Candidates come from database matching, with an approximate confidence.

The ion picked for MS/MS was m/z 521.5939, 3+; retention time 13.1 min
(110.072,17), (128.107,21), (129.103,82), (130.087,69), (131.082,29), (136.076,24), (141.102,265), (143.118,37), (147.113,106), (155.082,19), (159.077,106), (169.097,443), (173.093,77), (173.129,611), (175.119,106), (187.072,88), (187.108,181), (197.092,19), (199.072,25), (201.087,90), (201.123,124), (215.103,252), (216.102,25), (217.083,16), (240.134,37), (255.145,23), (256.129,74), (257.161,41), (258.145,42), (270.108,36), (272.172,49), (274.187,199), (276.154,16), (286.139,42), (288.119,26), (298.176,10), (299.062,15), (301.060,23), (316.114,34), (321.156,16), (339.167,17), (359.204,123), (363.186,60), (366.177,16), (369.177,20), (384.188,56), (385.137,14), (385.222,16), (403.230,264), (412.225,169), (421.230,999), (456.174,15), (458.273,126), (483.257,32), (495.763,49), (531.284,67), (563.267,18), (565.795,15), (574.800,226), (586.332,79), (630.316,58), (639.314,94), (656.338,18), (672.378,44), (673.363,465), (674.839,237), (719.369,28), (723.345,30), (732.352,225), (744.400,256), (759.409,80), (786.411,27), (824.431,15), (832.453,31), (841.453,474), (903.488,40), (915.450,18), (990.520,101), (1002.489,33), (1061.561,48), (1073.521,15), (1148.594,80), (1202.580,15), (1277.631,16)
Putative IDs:
1. VDAESASALRAESEK (0.99)
Modified residues: none; Formula: C63H107N19O27; Backbone bonds with an ion: 13 of 14; Protein match: Lipoprotein (MXAN_0662, Q1DEJ3); Measured neutral mass: 1561.760 Da; Stretches of unproven order: A11-E12
Assignments:
147.113 y1
276.154 y2
363.186 y3
563.267 y5
719.369 y6
832.453 y7
903.488 y8
990.520 y9
495.763 y9^2+
1061.561 y10
531.284 y10^2+
1148.594 y11
574.800 y11^2+
1277.631 y12
639.314 y12^2+
674.839 y13^2+
732.352 y14^2+
215.103 b2
286.139 b3
129.103 y1-H2O
130.087 y1-NH3
173.093 y3-H2O^2+
565.795 y11-H2O^2+
630.316 y12-H2O^2+
723.345 y14-H2O^2+
197.092 b2-H2O
187.108 a2
258.145 a3
270.108 int AES-H2O
288.119 int AES
316.114 int DAE

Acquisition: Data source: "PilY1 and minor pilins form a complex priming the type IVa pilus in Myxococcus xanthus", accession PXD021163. The biological source of the sample is Myxococcus xanthus DK 1622. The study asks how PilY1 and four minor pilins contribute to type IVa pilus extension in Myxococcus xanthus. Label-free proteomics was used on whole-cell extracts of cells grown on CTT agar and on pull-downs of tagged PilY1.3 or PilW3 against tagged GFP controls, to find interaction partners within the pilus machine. The sample: strain: DK1622 derivative. Digest: trypsin. The mass spectrometer used for acquisition was Q Exactive.